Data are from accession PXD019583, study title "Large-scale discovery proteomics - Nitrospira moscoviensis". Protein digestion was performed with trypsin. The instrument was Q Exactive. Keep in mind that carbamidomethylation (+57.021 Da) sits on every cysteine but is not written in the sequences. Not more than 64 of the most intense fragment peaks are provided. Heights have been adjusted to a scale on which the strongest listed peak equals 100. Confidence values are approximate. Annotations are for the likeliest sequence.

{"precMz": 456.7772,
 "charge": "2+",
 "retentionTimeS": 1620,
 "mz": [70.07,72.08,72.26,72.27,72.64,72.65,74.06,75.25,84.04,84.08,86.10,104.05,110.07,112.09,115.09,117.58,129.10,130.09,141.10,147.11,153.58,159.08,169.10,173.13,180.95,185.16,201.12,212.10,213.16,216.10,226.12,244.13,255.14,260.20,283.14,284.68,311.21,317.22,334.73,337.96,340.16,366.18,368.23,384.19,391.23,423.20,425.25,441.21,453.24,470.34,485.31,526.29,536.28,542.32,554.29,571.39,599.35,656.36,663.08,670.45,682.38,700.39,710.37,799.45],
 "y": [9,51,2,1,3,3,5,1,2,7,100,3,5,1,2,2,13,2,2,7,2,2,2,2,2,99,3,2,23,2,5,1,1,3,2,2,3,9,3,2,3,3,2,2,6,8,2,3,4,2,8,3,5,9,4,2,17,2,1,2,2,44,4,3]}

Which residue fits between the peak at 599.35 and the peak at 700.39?
They sit 101.04 apart, and that matches threonine (T) (residue mass 101.05).

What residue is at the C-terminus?
Lysine (K).

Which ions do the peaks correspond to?
imm(P) at 70.07, imm(V) at 72.08, imm(T) at 74.06, imm(K-NH3) at 84.08, imm(L/I) at 86.10, y1-H2O at 129.10, y1-NH3 at 130.09, int. PA-CO at 141.10, y1 at 147.11, int. TG at 159.08, int. PA at 169.10, int. VT-CO at 173.13, a2 at 185.16, int. VT at 201.12, int. GGP at 212.10, b2 at 213.16, int. TGG at 216.10, int. GPA at 226.12, y2 at 260.20, int. GGPA at 283.14, y3 at 317.22, y9-H2O^2+ at 391.23, y5 at 485.31, y6 at 542.32, y7 at 599.35, y8-H2O at 682.38, y8 at 700.39

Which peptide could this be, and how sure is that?
LVTGGPAGLK
Chance of being right: 0.99

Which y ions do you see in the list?
y1, y2, y3, y5, y6, y7 and y8.

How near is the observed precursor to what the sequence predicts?
By calculation the m/z is 456.7793, which means an error of -4.6 ppm.

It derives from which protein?
Uncharacterized protein (NITMOv2_4591, A0A0K2GJ39), residues 75 to 84.